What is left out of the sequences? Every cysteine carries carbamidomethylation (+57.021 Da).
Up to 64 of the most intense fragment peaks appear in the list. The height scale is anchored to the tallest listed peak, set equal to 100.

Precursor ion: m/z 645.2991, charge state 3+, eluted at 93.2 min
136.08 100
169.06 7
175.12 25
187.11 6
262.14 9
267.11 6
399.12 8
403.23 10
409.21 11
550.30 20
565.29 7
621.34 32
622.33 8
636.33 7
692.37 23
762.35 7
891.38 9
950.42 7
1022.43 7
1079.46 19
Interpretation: FLEHYMEEYAAFVER (prob. 99%)
Monoisotopic mass: 1932.8716 Da | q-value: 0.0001 | Residues whose order the peaks leave open: F1-E7, V13-E14
Assignments:
* 136.08 = immonium Y
* 621.34 = y5+
* 175.12 = y1+
* 692.37 = y6+
* 550.30 = y4+
* 1079.46 = b8+
* 403.23 = y3+
* 950.42 = b7+
* 267.11 = internal EH

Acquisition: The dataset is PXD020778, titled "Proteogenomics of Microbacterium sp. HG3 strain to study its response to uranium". The sample was prepared from Microbacterium sp. The enzyme used for digestion was trypsin. The mass spectrometer was Q Exactive HF.